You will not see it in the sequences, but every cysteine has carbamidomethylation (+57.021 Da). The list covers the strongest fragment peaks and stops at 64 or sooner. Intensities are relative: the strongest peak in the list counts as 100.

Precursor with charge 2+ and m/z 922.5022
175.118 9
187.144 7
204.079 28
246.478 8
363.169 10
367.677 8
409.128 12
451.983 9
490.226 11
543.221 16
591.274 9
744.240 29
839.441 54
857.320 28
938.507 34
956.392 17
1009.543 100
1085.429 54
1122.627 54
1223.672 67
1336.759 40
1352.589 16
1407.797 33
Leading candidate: TSTFALTIAVGALFFER
Match probability: 0.99
Modifications: none
Elemental formula: C87H134N20O24
Calculated mass: 1842.9880 Da
Precursor error: +1.0 ppm
Bond coverage: 8 of 16
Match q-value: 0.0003
Organism: Mus musculus
Measured neutral mass: 1842.990 Da
Fragment assignments:
175.118,y1
490.226,b5-H2O
839.441,y7
938.507,y8
1009.543,y9
1122.627,y10
1223.672,y11
1336.759,y12
1407.797,y13

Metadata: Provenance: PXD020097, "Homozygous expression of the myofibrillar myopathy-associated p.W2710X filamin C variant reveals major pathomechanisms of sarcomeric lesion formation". The sample derives from Mus musculus. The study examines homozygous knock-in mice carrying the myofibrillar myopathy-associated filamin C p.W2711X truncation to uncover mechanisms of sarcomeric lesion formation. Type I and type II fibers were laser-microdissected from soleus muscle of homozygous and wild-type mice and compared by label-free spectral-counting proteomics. Recorded for this sample: material: soleus muscle fiber sarcoplasm, laser-microdissected; extract: tryptic digest. The proteins were cleaved with trypsin. Acquisition was done on Q Exactive.